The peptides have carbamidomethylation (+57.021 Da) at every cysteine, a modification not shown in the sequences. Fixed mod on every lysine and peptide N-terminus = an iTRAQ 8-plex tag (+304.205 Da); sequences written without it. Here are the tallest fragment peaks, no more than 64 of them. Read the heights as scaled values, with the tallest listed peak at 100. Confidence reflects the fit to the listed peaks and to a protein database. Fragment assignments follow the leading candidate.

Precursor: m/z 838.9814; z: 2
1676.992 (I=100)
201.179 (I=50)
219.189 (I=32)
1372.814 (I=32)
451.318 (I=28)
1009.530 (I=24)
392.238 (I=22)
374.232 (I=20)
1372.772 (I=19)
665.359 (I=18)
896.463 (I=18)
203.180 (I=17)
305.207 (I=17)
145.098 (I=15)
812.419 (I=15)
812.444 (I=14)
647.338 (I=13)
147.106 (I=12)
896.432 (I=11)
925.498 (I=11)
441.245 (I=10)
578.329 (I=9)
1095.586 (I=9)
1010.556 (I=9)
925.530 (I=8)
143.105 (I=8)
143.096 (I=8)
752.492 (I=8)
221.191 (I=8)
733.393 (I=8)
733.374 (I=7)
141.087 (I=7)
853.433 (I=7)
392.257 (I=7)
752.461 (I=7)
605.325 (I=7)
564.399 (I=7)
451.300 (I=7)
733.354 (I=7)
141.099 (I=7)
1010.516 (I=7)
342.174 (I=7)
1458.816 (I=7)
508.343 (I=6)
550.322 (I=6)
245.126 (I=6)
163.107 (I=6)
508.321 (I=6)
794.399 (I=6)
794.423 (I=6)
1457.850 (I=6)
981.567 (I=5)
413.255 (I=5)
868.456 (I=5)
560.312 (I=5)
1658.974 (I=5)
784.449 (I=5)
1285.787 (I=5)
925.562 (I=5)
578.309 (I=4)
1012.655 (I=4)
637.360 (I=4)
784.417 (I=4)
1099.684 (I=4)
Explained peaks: 451.318 y1, 564.399 y2, 752.492 y4, 1099.684 y7, 392.238 b1, 578.329 b2, 665.359 b3, 812.419 b4, 925.498 b5, 560.312 b2-H2O, 647.338 b3-H2O, 794.423 b4-H2O, 1095.586 b7-H2O, 550.322 a2, 637.360 a3, 1676.992 precursor
Candidate peptides: {"SWSFISTLK": 0.99}
Formula: C65[13C]14H125N17[15N]2O20; Monoisotopic mass: 1675.9759 Da; Error: -16.5 ppm; Explained intensity: 34%; Cleavages seen: 7 of 8

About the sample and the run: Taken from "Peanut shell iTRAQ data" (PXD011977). Biological source: Arachis hypogaea. The sample was digested using trypsin. Acquired on TripleTOF 5600.